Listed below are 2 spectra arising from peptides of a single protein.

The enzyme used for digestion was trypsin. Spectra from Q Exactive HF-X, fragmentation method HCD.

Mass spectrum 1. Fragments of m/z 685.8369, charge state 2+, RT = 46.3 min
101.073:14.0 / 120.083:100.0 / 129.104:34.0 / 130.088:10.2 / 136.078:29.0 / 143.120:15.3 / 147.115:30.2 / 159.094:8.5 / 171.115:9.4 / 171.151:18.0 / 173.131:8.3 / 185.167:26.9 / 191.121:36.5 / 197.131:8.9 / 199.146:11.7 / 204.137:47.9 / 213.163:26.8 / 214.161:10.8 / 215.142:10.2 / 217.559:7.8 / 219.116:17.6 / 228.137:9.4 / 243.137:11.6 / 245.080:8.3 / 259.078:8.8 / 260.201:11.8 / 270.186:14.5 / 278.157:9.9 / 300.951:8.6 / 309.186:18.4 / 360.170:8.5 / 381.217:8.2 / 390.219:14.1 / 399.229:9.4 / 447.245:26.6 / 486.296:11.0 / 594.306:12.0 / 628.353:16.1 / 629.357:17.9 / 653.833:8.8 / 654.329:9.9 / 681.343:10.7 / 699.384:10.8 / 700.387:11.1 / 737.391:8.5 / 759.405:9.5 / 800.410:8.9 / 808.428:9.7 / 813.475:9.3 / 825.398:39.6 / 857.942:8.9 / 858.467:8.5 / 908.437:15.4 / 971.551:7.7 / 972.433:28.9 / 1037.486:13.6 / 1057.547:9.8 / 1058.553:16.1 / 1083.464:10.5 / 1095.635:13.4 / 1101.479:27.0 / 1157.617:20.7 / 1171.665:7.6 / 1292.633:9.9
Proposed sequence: VGIEM[+15.9949]GSSFGWGK
Estimated probability: 0.99
Peaks accounted for:
120.083 immonium F
129.104 a2+
130.088 y1-NH3+
147.115 y1+
159.094 immonium W
204.137 y2+
270.186 b3+
381.217 b4-H2O+
390.219 y3+
399.229 b4+
447.245 y4+
594.306 y5+
653.833 p-CH4SO++
654.329 p-CH4SO++ isotope
681.343 y6+
825.398 y8+
908.437 y9-CH4SO+
972.433 y9+
1037.486 y10-CH4SO+
1083.464 y10-H2O+
1101.479 y10+

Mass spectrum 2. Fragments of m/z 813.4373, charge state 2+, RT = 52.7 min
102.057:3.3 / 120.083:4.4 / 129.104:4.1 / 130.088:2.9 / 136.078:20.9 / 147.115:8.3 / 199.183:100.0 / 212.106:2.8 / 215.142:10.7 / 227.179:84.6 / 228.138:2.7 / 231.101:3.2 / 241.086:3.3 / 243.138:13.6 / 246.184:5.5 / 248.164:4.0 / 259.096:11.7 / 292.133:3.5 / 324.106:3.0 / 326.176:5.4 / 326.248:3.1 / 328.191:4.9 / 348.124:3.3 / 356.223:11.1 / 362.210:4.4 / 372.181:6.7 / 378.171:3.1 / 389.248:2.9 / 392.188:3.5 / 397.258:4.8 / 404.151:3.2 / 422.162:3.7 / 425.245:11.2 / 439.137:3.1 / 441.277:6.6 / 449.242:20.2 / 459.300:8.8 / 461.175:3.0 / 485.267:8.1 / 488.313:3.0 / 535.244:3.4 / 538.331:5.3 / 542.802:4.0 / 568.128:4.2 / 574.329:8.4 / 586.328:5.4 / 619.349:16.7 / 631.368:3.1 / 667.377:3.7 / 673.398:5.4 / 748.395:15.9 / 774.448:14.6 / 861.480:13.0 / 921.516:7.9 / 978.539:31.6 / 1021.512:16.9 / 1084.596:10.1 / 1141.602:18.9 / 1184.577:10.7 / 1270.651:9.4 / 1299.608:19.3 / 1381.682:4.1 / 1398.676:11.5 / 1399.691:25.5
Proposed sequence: IIEEYGFTVDNVVK
Estimated probability: 0.99
Peaks accounted for:
102.057 immonium E
120.083 immonium F
129.104 y1-H2O+
130.088 y1-NH3+
136.078 immonium Y
147.115 y1+
199.183 a2+
215.142 internal-IE-CO
227.179 b2+
231.101 internal-EE-CO
241.086 internal-EE-H2O
243.138 internal-IE
246.184 y2+
259.096 internal-EE
356.223 b3+
372.181 internal-IEE
404.151 internal-EEY-H2O
422.162 internal-EEY
459.300 y4+
485.267 b4+
535.244 internal-IEEY
574.329 y5+
673.398 y6+
774.448 y7+
921.516 y8+
978.539 y9+
1141.602 y10+
1270.651 y11+
1381.682 y12-H2O+
1399.691 y12+
Probable co-eluting peptide: LLVDYC[+57.0215]IEGISNTK (2+, m/z 812.93): y2+ 248.164, b3+ 326.248, y3+ 362.210, b4+ 441.277, y4+ 449.242, y6+ 619.349, y7+ 748.395, y8+ 861.480, y9+ 1021.512, y10+ 1184.577, y11+ 1299.608, y12+ 1398.676

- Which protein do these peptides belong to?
  Transketolase (tkt, A0A1D2K664, Brochothrix thermosphacta).

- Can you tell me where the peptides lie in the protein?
  VGIEMGSSFGWGK (610-622), IIEEYGFTVDNVVK (645-658).

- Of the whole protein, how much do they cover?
  27 of 663 amino acid residues (4%).